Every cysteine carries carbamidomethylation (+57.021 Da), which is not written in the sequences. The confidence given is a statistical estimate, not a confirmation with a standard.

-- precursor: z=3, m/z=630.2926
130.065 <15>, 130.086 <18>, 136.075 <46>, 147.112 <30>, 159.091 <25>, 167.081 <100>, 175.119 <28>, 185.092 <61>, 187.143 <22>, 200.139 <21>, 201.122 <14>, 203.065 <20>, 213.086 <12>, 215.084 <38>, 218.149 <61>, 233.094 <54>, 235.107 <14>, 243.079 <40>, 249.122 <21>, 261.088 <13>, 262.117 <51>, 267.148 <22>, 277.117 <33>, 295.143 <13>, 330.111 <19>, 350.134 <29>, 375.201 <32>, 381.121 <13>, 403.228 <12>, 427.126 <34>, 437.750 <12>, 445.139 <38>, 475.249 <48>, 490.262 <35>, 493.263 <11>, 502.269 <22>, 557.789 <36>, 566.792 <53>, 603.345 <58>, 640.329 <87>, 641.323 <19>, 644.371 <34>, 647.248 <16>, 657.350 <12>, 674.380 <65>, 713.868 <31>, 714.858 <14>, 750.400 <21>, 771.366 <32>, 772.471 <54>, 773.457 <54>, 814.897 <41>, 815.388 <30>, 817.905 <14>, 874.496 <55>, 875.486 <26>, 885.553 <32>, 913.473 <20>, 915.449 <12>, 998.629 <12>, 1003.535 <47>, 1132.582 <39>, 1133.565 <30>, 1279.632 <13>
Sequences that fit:
#1 EMSDFFEETVAKGAEAK (almost certain)
Mods: none; Molecular formula: C82H125N19O30S; Theoretical neutral mass: 1887.8560 Da; Intensity explained: 57%; Bond coverage: 13 of 16; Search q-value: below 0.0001; Protein match: Aspartyl/glutamyl-tRNA(Asn/Gln) amidotransferase subunit B (gatB, A0ABM5LTF7); Protein positions: 323-339; Protein's organism: Bacillus atrophaeus; Order not shown by the fragments: E1-M2, G13-E15
Explained peaks:
130.086 → y1-NH3
147.112 → y1
200.139 → y2-H2O
201.122 → y2-NH3
203.065 → int(SD)
218.149 → y2
233.094 → a2
243.079 → b2-H2O
249.122 → int(FE-CO)
261.088 → b2
267.148 → int(FF-CO)
277.117 → int(FE)
295.143 → int(FF)
330.111 → b3-H2O
350.134 → int(SDF)
437.750 → y9²⁺
445.139 → b4-H2O
475.249 → y5
493.263 → y10-H2O²⁺
502.269 → y10²⁺
557.789 → y11-H2O²⁺
566.792 → y11²⁺
603.345 → y6
640.329 → y12²⁺
657.350 → y7-NH3
674.380 → y7
713.868 → y13²⁺
771.366 → y14²⁺
773.457 → y8
814.897 → y15²⁺
874.496 → y9
1003.535 → y10
1132.582 → y11
1279.632 → y12
Probable co-eluting peptide: FNLIKELNLR, 2+, precursor 630.38. Ions: y1 175.119, b2 262.117, b3 375.201, y5 644.371, y7 885.553, y8 998.629

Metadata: Sample from Bacillus atrophaeus ATCC 9372. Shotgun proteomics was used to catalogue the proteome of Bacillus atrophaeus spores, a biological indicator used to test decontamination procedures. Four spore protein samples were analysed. The protease here was trypsin. Instrument of acquisition: Q Exactive HF.